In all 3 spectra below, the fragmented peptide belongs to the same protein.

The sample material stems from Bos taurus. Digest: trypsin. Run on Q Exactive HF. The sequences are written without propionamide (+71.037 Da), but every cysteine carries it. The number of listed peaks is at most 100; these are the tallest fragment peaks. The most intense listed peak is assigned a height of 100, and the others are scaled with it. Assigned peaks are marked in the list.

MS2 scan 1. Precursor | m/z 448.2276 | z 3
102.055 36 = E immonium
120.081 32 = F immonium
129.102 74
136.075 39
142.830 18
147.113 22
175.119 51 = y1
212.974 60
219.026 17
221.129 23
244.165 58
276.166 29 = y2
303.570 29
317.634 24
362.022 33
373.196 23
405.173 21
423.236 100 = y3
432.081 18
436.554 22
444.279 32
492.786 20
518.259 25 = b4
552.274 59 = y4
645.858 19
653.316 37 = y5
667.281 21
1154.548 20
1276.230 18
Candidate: KLM(ox)EATTEFTR (confidence 99%)

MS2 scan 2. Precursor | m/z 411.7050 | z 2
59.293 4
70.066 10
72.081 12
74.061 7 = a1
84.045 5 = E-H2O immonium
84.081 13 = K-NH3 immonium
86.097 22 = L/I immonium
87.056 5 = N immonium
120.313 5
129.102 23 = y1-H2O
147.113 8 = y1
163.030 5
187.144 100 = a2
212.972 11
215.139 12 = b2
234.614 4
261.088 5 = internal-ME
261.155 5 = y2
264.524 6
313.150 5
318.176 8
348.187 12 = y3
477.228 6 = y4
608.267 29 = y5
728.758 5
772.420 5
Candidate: TLMESNK (confidence 99%)

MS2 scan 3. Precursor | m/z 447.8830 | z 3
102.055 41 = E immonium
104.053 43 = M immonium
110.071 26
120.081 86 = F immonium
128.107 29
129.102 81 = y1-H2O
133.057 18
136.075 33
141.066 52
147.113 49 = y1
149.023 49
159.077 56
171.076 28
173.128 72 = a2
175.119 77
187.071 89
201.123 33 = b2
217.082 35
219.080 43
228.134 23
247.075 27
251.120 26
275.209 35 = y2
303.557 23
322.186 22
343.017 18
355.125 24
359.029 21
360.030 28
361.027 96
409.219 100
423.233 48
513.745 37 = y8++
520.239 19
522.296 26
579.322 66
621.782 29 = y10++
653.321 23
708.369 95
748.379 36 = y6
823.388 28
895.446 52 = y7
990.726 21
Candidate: VTDMFTDQEKK (confidence 99%)

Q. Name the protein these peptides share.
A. Coiled-coil domain containing 90B (CCDC90B, A0AAA9TGQ0).

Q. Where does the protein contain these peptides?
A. VTDMFTDQEKK (274-284), KLMEATTEFTR (284-294), TLMESNK (319-325).

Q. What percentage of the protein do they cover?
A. They cover 28 of 351 residues (8%).